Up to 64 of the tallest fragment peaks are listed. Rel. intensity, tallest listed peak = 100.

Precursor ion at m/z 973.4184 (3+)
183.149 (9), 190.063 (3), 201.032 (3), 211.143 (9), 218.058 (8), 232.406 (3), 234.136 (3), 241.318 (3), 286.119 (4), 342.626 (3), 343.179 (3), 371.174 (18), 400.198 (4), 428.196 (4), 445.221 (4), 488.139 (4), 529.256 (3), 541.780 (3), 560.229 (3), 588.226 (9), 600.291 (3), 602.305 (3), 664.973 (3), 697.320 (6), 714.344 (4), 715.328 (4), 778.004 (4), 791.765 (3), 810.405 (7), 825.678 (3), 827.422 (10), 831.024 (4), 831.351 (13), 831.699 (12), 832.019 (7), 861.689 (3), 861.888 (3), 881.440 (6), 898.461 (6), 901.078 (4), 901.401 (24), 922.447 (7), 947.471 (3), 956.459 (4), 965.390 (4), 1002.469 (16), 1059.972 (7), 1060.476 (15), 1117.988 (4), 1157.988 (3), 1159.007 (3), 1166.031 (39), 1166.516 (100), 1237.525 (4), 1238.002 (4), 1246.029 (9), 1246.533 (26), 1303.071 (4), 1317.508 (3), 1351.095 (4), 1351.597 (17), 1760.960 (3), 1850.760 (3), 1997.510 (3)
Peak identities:
| m/z | ion |
|---|---|
| 602.305 | y6 |
| 922.447 | y17²⁺ |
| 1002.469 | y18²⁺ +C[Carbamidomethyl] |
| 1059.972 | y19²⁺ +D |
| 1246.029 | y22²⁺ +C[Carbamidomethyl]PD |
| 1351.095 | y24²⁺ +PL |
| 218.058 | b2 +GC[Carbamidomethyl] |
| 428.196 | b4 +PL |
| 588.226 | b5 +C[Carbamidomethyl] |
| 400.198 | y4-NH3 |
| 1237.525 | y22-NH3²⁺ |
| 190.063 | a2 |
| 560.229 | a5 |
| 371.174 | internal C[Carbamidomethyl]PL |
| 1060.476 | y19²⁺ iso1 |
| 1246.533 | y22²⁺ iso1 |
Top hit: GC[Carbamidomethyl]PLC[Carbamidomethyl]PDDC[Carbamidomethyl]PAQMQTRTQAEGQGQGR
Reliability: 90%
Molecular formula: C113H184N40O43S4
Calculated monoisotopic mass: 2917.2324 Da
Precursor mass error: +0.3 ppm
Matched intensity: 27%
Bonds covered: 7 of 25
Precursor neutral mass: 2917.233 Da

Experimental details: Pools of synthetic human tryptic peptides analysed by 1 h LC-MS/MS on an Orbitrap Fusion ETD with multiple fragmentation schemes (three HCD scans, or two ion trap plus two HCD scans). Recorded for this sample: run type: standard. Fragment ions were generated by HCD. These are synthetic peptides, not a digest.